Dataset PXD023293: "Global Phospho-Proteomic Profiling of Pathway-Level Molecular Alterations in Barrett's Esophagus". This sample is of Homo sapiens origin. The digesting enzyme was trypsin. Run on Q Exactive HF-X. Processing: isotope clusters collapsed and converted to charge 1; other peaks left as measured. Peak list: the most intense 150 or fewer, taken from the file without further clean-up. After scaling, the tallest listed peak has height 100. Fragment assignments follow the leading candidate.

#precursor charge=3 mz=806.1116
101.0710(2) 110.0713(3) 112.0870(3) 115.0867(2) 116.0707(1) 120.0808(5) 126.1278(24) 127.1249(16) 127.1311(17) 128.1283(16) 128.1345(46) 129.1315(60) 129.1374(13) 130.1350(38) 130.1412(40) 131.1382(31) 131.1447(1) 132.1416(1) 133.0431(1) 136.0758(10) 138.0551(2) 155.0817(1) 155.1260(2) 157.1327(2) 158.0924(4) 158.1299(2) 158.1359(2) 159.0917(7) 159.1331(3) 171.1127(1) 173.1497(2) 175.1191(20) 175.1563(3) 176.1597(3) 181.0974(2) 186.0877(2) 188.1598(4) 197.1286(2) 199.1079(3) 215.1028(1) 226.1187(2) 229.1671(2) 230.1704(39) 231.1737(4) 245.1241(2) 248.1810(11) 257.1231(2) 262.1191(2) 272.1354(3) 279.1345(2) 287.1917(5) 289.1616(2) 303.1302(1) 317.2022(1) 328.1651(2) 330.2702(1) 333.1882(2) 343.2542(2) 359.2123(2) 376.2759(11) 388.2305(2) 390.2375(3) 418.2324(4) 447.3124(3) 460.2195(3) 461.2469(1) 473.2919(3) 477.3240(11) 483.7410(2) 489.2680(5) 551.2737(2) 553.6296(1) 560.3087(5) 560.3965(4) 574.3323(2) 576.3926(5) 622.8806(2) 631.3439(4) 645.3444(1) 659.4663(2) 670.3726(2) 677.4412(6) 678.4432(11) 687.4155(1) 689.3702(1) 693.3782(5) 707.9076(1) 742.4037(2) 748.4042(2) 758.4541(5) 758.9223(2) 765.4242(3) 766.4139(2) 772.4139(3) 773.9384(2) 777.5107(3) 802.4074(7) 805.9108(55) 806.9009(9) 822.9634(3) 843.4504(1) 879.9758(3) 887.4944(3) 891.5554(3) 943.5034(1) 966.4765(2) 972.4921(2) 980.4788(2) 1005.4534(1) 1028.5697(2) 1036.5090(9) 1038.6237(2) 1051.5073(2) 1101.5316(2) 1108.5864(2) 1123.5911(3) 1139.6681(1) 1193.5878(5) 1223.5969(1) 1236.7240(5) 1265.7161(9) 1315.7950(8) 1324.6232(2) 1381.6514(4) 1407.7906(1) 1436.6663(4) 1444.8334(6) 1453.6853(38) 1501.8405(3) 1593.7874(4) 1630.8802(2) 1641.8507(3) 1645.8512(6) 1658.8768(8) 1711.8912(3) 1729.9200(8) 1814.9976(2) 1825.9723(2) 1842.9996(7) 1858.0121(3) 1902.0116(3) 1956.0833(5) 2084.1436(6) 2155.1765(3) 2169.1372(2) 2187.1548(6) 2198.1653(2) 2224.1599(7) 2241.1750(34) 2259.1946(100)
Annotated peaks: 175.1191: y(1) +R, 333.1882: y(3) +AS, 461.2469: y(4) +Q, 574.3323: y(5) +L, 687.4155: y(6) +L, 758.4541: y(7) +A, 887.4944: y(8) +E, 622.8806: y(9)++ +K(tmt), 1315.7950: y(10) +A, 1444.8334: y(11) +E, 822.9634: y(13)++ +AE, 1902.0116: y(15) +QE, 359.2123: b(1) +(tmt)-E, 772.4139: b(4) +RQE, 843.4504: b(5) +A, 972.4921: b(6) +E, 1101.5316: b(7) +E, 551.2737: b(7)++, 765.4242: b(9)++ +AK(tmt), 1658.8768: b(10) +E, 1729.9200: b(11) +A, 1842.9996: b(12) +L, 1956.0833: b(13) +L, 2084.1436: b(14) +Q, 2155.1765: b(15) +A, 158.0924: y(1)-NH3, 245.1241: y(2)-NH3, 1641.8507: b(10)-NH3, 1711.8912: b(11)-H2O, 1825.9723: b(12)-NH3, 1630.8802: a(10), 1814.9976: a(12), 101.0710: immonium Q, 112.0870: immonium R-NH3, 230.1704: whole tag, 126.1278: reporter, 127.1249: reporter, 127.1311: reporter, 128.1283: reporter, 128.1345: reporter, 129.1315: reporter, 129.1374: reporter, 130.1350: reporter, 130.1412: reporter, 131.1382: reporter, 131.1447: reporter, 132.1416: reporter iso1, 231.1737: whole tag iso1
Sequence: (tmt)-ERQEAEEAK(tmt)EALLQASR
Conf.: almost certain
Molecular formula: C96[13C]8H176N28[15N]2O35 | Monoisotopic mass: 2415.3123 Da | Precursor mass error: +0.3 ppm | Bond coverage: 15 of 16 | Order not shown by the fragments: Q3-E4